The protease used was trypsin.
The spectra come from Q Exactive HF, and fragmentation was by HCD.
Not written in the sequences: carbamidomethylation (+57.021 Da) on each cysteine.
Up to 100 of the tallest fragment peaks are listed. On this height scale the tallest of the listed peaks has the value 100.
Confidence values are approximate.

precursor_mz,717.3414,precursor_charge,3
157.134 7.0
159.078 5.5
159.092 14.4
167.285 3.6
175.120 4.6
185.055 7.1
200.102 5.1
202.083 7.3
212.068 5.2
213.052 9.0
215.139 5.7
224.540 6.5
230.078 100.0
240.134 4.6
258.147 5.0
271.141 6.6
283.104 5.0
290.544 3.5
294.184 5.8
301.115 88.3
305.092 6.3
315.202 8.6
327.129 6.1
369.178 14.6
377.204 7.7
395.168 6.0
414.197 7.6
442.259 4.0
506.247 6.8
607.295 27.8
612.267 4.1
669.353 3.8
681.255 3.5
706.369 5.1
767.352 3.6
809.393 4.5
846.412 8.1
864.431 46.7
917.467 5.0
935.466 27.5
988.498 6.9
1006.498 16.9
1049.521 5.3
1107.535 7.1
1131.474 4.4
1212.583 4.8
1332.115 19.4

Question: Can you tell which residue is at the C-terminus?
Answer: Residue: lysine (K).

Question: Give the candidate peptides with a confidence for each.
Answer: DNAIGVEGDATTAAGTVTETEK (confidence 99%)

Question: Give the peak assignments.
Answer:
mz,ion
230.078,b2
301.115,b3
864.431,y8
607.295,y5
935.466,y9
1006.498,y10
213.052,b2-NH3
846.412,y8-H2O
377.204,y3
414.197,b4
202.083,a2
1107.535,y11
988.498,y10-H2O
506.247,y4
159.078,int(GT)
212.068,b2-H2O
706.369,y6
200.102,int(AAG)
917.467,y9-H2O
283.104,b3-H2O
258.147,y2-H2O

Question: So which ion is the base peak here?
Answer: m/z 230.078, ion b2, the first 2 residues (DN), charge 1+.

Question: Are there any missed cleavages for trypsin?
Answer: No site was missed.